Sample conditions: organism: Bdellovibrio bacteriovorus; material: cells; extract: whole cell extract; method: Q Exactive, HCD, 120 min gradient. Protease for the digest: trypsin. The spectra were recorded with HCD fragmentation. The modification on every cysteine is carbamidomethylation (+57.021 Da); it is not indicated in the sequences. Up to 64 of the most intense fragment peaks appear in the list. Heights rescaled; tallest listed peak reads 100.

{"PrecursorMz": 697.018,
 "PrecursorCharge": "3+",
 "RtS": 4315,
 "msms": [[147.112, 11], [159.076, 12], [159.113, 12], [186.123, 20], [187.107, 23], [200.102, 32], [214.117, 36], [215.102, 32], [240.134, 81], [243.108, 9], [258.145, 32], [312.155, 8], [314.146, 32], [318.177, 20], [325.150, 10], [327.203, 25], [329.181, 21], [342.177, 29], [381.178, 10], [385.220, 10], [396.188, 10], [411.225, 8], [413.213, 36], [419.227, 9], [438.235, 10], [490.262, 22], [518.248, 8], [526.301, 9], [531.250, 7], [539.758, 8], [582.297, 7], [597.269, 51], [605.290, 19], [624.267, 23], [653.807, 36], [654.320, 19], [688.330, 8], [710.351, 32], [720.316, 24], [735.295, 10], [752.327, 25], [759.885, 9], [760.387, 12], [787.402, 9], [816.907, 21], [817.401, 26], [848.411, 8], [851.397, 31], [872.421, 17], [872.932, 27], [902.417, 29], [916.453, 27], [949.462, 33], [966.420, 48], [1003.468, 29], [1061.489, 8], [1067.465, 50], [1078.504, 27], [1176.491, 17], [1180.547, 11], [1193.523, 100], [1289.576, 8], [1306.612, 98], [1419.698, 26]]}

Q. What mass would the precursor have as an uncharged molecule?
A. The expression (m/z − 1.00728) × 3 evaluates to 2088.032 Da.

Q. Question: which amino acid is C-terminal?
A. K, lysine.

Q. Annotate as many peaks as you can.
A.
y1 +K: 147.112
y3 +GN: 318.177
y4 +T: 419.227
y5 +A: 490.262
y6 +D: 605.290
y7 +D: 720.316
y8 +K: 848.411
y9 +T: 949.462
y10 +E: 1078.504
y10^2: 539.758
y11 +N(+0.98): 1193.523
y11^2: 597.269
y12 +L: 1306.612
y12^2: 653.807
y13 +I: 1419.698
y13^2: 710.351
y14^2 +V: 759.885
y15^2 +N: 816.907
y17^2 +AQ: 916.453
b2 +AS: 159.076
b3 +V: 258.145
b4 +A: 329.181
y11-17: 1176.491
y12-17: 1289.576
y16-17^2: 872.421
b3-18: 240.134
SV-28 internal: 159.113
NV-28 internal: 186.123
SV internal: 187.107
AQ internal: 200.102
NV internal: 214.117
QN internal: 243.108
AQN internal: 314.146
NVI internal: 327.203
QNV internal: 342.177
VAQN internal: 413.213
y14^2 isotope: 760.387
y15^2 isotope: 817.401

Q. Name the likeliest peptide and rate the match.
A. ASVAQNVILN(+0.98)ETKDDATGNK
Confidence in the match: very strong